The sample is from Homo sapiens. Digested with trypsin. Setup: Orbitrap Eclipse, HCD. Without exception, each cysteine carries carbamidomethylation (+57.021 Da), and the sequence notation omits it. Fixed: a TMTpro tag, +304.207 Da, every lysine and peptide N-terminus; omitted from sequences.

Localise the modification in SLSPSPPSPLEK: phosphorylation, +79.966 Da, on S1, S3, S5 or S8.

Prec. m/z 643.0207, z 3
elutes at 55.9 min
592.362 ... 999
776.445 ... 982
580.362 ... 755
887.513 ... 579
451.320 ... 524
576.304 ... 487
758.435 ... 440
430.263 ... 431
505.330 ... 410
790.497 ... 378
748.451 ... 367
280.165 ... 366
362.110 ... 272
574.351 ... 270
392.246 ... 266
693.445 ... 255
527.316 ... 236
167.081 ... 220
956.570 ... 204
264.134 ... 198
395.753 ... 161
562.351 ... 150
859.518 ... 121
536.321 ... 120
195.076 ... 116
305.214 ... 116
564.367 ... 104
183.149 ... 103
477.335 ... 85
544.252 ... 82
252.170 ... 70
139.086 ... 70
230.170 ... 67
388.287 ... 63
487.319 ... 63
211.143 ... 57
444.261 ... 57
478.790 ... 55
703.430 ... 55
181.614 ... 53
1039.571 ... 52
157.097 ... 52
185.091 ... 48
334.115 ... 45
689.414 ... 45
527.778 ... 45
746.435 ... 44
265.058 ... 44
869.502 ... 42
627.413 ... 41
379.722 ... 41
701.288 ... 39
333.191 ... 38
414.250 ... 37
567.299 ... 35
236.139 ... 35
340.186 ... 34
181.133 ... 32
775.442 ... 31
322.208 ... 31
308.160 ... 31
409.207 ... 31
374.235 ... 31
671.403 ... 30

The modified residue is S8: SLSPSPPS[Phospho]PLEK. Checked against y6^2+ at 527.778, y7^2+ at 576.304 and b5 at 776.445: S8 fits, no fit for S5. Placement on S8 fits y7^2+ at 576.304, b3 at 592.362 and b5 at 776.445; placement on S3 does not. With the modification on S8 there is a fit to y7^2+ at 576.304, b3 at 592.362 and b5 at 776.445; with it on S1 there is not.

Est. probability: 99%
Fragment matches: {"internal-SP-CO": 157.10, "internal-SP-H2O": 167.08, "internal-PL-CO": 183.15, "internal-SP": 185.09, "internal-PL": 211.14, "internal-PS[Phospho]": 265.06, "intact tag": 305.21, "internal-PLE": 340.19, "internal-PPS[Phospho]": 362.11, "b1": 392.25, "y4^2+": 395.75, "y5-H3PO4^2+": 430.26, "y1": 451.32, "a2": 477.34, "y6-H3PO4^2+": 478.79, "b2-H2O": 487.32, "b2": 505.33, "y7-H3PO4^2+": 527.32, "y6^2+": 527.78, "y2-H2O": 562.35, "a3": 564.37, "y7-H2O^2+": 567.30, "b3-H2O": 574.35, "y7^2+": 576.30, "y2": 580.36, "b3": 592.36, "b4-H2O": 671.40, "b4": 689.41, "y3": 693.45, "internal-PPS[Phospho]PLE": 701.29, "a5": 748.45, "b5-H2O": 758.44, "b5": 776.45, "y4": 790.50, "y5-H3PO4": 859.52, "y6-H3PO4": 956.57, "b8-H3PO4": 1039.57}